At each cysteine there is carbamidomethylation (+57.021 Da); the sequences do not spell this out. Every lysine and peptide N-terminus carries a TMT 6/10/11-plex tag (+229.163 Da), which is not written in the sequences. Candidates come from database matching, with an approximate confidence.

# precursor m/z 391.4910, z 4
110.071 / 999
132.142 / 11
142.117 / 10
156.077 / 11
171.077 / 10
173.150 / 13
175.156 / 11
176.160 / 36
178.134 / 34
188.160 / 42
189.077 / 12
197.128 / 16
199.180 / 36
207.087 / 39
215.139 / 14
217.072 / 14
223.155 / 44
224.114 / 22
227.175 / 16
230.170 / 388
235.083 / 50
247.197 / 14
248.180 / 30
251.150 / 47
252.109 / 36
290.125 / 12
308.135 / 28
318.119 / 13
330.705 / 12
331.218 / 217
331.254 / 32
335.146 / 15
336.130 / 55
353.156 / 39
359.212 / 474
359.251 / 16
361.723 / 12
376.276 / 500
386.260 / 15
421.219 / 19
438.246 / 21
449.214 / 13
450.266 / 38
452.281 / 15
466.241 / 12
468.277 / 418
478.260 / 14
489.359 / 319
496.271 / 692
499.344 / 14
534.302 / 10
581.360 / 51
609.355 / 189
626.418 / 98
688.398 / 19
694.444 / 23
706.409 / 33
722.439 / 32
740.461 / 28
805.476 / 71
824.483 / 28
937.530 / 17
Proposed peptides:
- EHLLTNHLK: 99%
Chemical formula: C65[13C]8H121N17[15N]2O18 | Theoretical neutral mass: 1561.9346 Da | Mass error: +0.2 ppm | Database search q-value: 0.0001 | Source protein: RNA-binding protein RO60 (RO60, P10155) | Residues: 256-264 | Organism: Homo sapiens
Assigned peaks: 110.071 [imm(H)], 496.271 [b_2], 376.276 [y_1], 359.212 [b_1], 468.277 [a_2], 230.170 [whole tag], 489.359 [y_2], 331.218 [a_1], 609.355 [b_3], 626.418 [y_3], 805.476 [b_5-H2O], 581.360 [a_3], 251.150 [internal HL], 223.155 [internal HL-CO], 353.156 [internal TNH], 252.109 [internal NH], 199.180 [internal LL-CO], 722.439 [b_4], 740.461 [y_4], 824.483 [y_5-NH3], 694.444 [a_4], 224.114 [internal NH-CO], 937.530 [b_6], 227.175 [internal LL], 359.251 [y_1-NH3], 197.128 [internal LT-H2O], 335.146 [internal TNH-H2O], 215.139 [internal LT], 478.260 [b_2-H2O], 361.723 [b_4^2+], 466.241 [internal LTNH]

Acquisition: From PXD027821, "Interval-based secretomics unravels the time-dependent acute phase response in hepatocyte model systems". Source organism: Homo sapiens. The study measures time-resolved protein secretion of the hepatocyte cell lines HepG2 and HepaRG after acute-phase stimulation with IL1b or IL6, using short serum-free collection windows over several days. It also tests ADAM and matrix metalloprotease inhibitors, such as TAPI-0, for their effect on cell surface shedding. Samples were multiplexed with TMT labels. The sample: material: secretome (cell culture supernatant). The digesting enzyme was trypsin. MS used: Q Exactive.